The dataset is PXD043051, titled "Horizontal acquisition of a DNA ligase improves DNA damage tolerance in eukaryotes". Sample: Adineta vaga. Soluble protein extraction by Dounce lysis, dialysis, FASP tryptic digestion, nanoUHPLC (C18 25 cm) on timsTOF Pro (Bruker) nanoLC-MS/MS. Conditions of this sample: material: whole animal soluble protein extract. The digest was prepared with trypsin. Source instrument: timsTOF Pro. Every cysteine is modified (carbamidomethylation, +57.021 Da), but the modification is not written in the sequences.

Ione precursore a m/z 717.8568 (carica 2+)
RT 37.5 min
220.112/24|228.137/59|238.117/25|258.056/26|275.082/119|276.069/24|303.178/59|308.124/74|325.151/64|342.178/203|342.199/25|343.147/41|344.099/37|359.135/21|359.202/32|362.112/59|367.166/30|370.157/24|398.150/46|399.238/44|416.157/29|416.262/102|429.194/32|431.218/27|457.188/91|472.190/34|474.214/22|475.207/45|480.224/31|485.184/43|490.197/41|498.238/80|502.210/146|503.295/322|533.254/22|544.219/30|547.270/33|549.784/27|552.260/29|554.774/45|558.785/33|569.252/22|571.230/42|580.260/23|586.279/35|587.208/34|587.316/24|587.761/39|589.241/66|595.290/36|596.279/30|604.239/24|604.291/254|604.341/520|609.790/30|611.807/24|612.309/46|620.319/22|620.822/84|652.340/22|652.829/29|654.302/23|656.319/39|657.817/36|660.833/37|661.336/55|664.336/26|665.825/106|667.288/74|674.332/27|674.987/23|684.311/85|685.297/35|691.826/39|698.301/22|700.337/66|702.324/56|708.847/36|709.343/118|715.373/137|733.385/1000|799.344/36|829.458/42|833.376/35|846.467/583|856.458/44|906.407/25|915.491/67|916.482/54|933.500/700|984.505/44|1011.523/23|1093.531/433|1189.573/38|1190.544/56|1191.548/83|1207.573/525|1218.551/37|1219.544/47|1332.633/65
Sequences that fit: {"NINCSIETSLQR": "medium", "NINCSIETSIQR": "very low"}
Neutral mass: 1433.699 Da
Identified fragments for the first candidate:
228.14	b2
275.08	int NC
303.18	y2
325.15	b3-17
342.18	b3
362.11	int NCS
399.24	y3-17
416.26	y3
431.22	int SIET
474.21	a4
485.18	b4-17
490.20	int CSIE
502.21	b4
503.30	y4
547.27	y9^2
571.23	b5-18
587.32	y5-17
589.24	b5
595.29	y10-18^2
604.29	y10^2
604.34	y5
660.83	y11^2
661.34	y11^2 13C
674.33	a6
684.31	b6-18
685.30	b6-17
702.32	b6
708.85	prec-18^2
709.34	prec-17^2
715.37	y6-18
733.39	y6
846.47	y7
915.49	y8-18
916.48	y8-17
933.50	y8
1093.53	y9
1189.57	y10-18
1190.54	y10-17
1207.57	y10